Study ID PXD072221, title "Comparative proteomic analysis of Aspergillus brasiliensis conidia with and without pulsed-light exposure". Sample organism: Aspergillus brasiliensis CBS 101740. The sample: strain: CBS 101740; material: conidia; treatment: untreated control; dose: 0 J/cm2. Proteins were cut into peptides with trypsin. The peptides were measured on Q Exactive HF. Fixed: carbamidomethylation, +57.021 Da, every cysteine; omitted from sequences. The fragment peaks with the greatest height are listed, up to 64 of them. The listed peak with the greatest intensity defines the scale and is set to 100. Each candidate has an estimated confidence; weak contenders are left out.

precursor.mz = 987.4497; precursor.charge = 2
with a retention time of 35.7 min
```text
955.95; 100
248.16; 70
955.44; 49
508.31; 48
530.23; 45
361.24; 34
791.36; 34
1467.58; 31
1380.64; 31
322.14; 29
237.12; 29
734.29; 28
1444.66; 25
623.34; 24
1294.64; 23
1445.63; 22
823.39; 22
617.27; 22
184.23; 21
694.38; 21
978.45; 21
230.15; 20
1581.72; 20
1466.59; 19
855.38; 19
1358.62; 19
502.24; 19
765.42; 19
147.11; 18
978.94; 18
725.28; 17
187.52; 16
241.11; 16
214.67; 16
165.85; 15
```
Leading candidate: TYGAHSSETM[+15.9949]QAADFLTK (prob. 0.99)
Modified residues: oxidation on M10; Precursor mass error: +0.6 ppm; Intensity explained: 76%; Bonds covered: 12 of 17; Protein: Nephrocystin 3-like N-terminal domain-containing protein (ASPBRDRAFT_162737, A0A1L9U5M6); Position in protein: 867-884; Observed mass: 1972.885 Da; Order not fixed by the main ion series: T1-Y2, S7-Q11
Peak assignments: y1 (147.11); y2 (248.16); y3 (361.24); y4 (508.31); y5 (623.34); y6 (694.38); y7 (765.42); y13 (1444.66); y14 (1581.72); y14^2 (791.36); y16^2 (855.38); b3 (322.14); b5 (530.23); b6 (617.27); b14 (1466.59); y2-H2O (230.15); y16-CH4SO^2 (823.39); b14-NH3^2 (725.28); a2 (237.12); a5 (502.24); prec-CH4SO^2 (955.44); prec-H2O^2 (978.45); prec-NH3^2 (978.94); prec-CH4SO^2 isotope (955.95)